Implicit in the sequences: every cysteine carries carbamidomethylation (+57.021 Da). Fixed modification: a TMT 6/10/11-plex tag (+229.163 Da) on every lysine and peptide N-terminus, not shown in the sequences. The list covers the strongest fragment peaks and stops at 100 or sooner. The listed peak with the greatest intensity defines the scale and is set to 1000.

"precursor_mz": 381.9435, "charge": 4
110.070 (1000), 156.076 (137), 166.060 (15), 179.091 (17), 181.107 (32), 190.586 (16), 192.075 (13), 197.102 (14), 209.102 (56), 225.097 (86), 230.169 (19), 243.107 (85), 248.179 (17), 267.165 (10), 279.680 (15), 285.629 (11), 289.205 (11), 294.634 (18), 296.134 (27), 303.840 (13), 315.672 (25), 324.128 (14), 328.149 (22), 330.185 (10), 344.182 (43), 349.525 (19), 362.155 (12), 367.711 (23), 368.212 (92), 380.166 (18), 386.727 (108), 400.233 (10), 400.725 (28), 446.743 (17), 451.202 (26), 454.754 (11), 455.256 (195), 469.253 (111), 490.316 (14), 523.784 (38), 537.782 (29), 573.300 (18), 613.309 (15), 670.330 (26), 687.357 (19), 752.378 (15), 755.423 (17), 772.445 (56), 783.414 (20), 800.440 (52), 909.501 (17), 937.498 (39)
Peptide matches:
#1 ERDGLHHAHSH, 99%
PTMs: only the fixed ones
Calculated monoisotopic mass: 1523.7545 Da
Precursor error: -6.3 ppm
Explained intensity: 74%
Bond coverage: 8 of 10
Assignments: H immonium (110.070), y1 (156.076), HA-CO internal (181.107), y3²⁺ (190.586), HA internal (209.102), y2-H2O (225.097), cleaved tag (230.169), y2 (243.107), y5-H2O²⁺ (285.629), y5²⁺ (294.634), AHS internal (296.134), b3²⁺ (315.672), b4²⁺ (344.182), y3-H2O (362.155), y3 (380.166), b5²⁺ (400.725), y4 (451.202), b6²⁺ (469.253), b7²⁺ (537.782), b8²⁺ (573.300), b3-NH3 (613.309), b4-NH3 (670.330), b4 (687.357), a5 (772.445), b5-NH3 (783.414), b5 (800.440), a6 (909.501), b6 (937.498)

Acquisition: The protease used was trypsin. Precursors were fragmented using HCD.